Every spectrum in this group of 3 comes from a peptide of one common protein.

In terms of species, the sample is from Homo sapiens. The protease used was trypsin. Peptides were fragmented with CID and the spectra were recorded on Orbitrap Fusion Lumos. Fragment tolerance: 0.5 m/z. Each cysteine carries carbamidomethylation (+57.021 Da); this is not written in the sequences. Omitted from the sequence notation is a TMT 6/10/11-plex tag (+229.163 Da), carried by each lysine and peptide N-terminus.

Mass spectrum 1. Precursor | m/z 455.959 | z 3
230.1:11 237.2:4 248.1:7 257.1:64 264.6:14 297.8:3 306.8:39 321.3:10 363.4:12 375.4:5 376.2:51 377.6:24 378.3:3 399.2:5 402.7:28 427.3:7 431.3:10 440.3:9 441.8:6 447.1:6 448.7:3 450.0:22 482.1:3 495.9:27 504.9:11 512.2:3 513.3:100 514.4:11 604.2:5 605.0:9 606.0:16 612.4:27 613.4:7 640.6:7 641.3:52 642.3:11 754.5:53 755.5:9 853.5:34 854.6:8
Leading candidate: SGGPLIVHK
Posterior probability: 0.99
Peaks accounted for:
230.1 11 ?
237.2 4 ?
248.1 7 ?
257.1 64 y(2)++
264.6 14 b(4)++
297.8 3 ?
306.8 39 y(3)++
321.3 10 b(5)++
363.4 12 y(4)++
375.4 5 ?
376.2 51 y(1)
377.6 24 b(6)++
378.3 3 ?
399.2 5 ?
402.7 28 ?
427.3 7 b(7)++
431.3 10 b(3)
440.3 9 ?
441.8 6 ?
447.1 6 ?
448.7 3 ?
450.0 22 precursor-H2O+++
482.1 3 ?
495.9 27 b(8)++
504.9 11 ?
512.2 3 ?
513.3 100 y(2)
514.4 11 y(2) isotope
604.2 5 ?
605.0 9 ?
606.0 16 ?
612.4 27 y(3)
613.4 7 y(3) isotope
640.6 7 ?
641.3 52 b(5)
642.3 11 b(5) isotope
754.5 53 b(6)
755.5 9 b(6) isotope
853.5 34 b(7)
854.6 8 b(7) isotope

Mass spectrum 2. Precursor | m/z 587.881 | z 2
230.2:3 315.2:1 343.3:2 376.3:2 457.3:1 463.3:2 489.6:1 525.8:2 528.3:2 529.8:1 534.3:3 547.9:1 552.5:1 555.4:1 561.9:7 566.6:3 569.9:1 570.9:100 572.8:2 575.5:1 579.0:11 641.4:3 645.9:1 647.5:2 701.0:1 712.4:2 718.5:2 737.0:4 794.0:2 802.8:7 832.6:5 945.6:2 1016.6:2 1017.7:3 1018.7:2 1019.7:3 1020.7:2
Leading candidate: INALASK
Posterior probability: 0.99
Peaks accounted for:
230.2 3 ?
315.2 1 ?
343.3 2 b(1)
376.3 2 ?
457.3 1 ?
463.3 2 y(2)
489.6 1 ?
525.8 2 ?
528.3 2 ?
529.8 1 ?
534.3 3 y(3)
547.9 1 ?
552.5 1 ?
555.4 1 ?
561.9 7 ?
566.6 3 ?
569.9 1 ?
570.9 100 ?
572.8 2 ?
575.5 1 ?
579.0 11 precursor-H2O++
641.4 3 b(4)
645.9 1 ?
647.5 2 y(4)
701.0 1 ?
712.4 2 b(5)
718.5 2 ?
737.0 4 ?
794.0 2 ?
802.8 7 ?
832.6 5 y(6)
945.6 2 ?
1016.6 2 ?
1017.7 3 ?
1018.7 2 ?
1019.7 3 ?
1020.7 2 ?

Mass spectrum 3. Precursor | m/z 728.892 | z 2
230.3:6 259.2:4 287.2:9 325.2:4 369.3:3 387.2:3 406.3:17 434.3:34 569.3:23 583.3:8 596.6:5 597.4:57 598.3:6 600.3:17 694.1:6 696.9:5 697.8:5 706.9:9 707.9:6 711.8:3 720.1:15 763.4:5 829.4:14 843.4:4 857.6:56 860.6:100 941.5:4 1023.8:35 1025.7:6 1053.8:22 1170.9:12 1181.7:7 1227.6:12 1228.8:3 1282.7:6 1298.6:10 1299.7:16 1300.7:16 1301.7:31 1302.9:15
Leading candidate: GFYPYPVQTR
Posterior probability: 0.99
Peaks accounted for:
230.3 6 ?
259.2 4 ?
287.2 9 b(1)
325.2 4 ?
369.3 3 ?
387.2 3 y(3)-NH3
406.3 17 a(2)
434.3 34 b(2)
569.3 23 a(3)
583.3 8 y(5)-NH3
596.6 5 ?
597.4 57 b(3)
598.3 6 b(3) isotope
600.3 17 y(5)
694.1 6 ?
696.9 5 ?
697.8 5 ?
706.9 9 ?
707.9 6 ?
711.8 3 ?
720.1 15 precursor-H2O++
763.4 5 y(6)
829.4 14 a(5)
843.4 4 y(7)-NH3
857.6 56 b(5)
860.6 100 y(7)
941.5 4 ?
1023.8 35 y(8)
1025.7 6 a(7)
1053.8 22 b(7)
1170.9 12 y(9)
1181.7 7 b(8)
1227.6 12 ?
1228.8 3 ?
1282.7 6 b(9)
1298.6 10 ?
1299.7 16 ?
1300.7 16 ?
1301.7 31 ?
1302.9 15 ?

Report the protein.
Complement factor B (CFB, P00751).

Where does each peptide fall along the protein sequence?
GFYPYPVQTR (65-74), INALASK (439-445), SGGPLIVHK (699-707).

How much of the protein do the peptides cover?
Sequence coverage is 3% (26 of 764 residues).